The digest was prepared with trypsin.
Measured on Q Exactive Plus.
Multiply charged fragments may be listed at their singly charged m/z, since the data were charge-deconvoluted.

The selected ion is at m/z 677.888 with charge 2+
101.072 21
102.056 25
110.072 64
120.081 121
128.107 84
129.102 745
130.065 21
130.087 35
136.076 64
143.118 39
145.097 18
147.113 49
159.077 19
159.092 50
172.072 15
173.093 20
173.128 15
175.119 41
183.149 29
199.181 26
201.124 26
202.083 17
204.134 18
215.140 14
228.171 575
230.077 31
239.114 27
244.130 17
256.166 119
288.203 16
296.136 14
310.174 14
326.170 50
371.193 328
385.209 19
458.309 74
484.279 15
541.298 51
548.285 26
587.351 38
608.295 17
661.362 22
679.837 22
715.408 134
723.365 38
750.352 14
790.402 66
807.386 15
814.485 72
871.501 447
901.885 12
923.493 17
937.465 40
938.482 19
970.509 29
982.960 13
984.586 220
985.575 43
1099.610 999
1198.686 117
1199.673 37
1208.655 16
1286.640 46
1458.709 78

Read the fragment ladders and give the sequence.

From precursor m/z 677.888 and charge 2+, the neutral mass comes to 1353.761 Da.

y ions read from the C-terminal end; the starting point is water plus a proton (19.018):
y1 175.119: +156.101 = R
y2 288.203: +113.084 = L/I
y4 458.309: +170.106 = a gap, perhaps A + V, or G + L/I
y5 587.351: +129.042 = E
y6 715.408: +128.057 = Q
y7 814.485: +99.077 = V
y8 871.501: +57.016 = G
y9 984.586: +113.085 = L/I
y10 1099.610: +115.024 = D
y11 1198.686: +99.076 = V
Final y -> MH+: 156.08 = V with the terminal +57.02

Stepping through the b ions from the N-terminus, beginning from a proton (1.007):
b2 256.166: +255.159 = a gap, perhaps R + V
b3 371.193: +115.027 = D
b4 484.279: +113.086 = L/I
b5 541.298: +57.019 = G

Partial sequence: [+57.0215]-VVDLGVQE[170.106]LR. I and L are not distinguished.

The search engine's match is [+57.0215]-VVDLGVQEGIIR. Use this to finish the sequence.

Gap 170.106 -> GI (170.106)
Peptide mass: 1353.762 Da (calculated).

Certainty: 85%
Assignments:
| m/z | ion |
|---|---|
| 101.072 | Imm-Q |
| 102.056 | Imm-E |
| 129.102 | a1 |
| 175.119 | y1 |
| 228.171 | a2 |
| 256.166 | b2 |
| 288.203 | y2 |
| 371.193 | b3 |
| 385.209 | internal-VDLG |
| 458.309 | y4 |
| 484.279 | b4 |
| 541.298 | b5 |
| 587.351 | y5 |
| 715.408 | y6 |
| 814.485 | y7 |
| 871.501 | y8 |
| 937.465 | b9-17 |
| 984.586 | y9 |
| 1099.610 | y10 |
| 1198.686 | y11 |